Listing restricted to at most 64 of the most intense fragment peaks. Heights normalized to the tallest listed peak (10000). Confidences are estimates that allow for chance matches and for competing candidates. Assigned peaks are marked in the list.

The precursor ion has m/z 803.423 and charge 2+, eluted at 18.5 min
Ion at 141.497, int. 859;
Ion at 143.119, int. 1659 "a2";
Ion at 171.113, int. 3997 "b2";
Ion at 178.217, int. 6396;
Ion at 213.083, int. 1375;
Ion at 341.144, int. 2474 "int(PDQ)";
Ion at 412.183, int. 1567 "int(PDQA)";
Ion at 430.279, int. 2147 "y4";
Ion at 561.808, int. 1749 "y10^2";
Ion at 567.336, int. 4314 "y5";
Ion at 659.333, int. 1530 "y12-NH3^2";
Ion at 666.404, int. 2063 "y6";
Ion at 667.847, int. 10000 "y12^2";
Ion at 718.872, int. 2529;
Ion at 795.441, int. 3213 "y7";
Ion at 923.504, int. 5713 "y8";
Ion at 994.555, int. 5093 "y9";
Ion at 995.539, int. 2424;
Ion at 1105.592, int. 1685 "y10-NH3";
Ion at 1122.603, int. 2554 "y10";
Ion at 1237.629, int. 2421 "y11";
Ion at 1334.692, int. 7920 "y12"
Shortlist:
* VATPDQAQEVHAALR - 0.99
Modified residues: none | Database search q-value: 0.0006 | Stretches of unproven order: V1-A2, A12-R15

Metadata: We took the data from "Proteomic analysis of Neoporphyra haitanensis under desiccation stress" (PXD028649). Species sampled: Pyropia haitanensis. Experimental condition: material: thalli; treatment: hydrated (control). Protein cleavage by trypsin. Instrument = Orbitrap Fusion Lumos; fragmentation = HCD.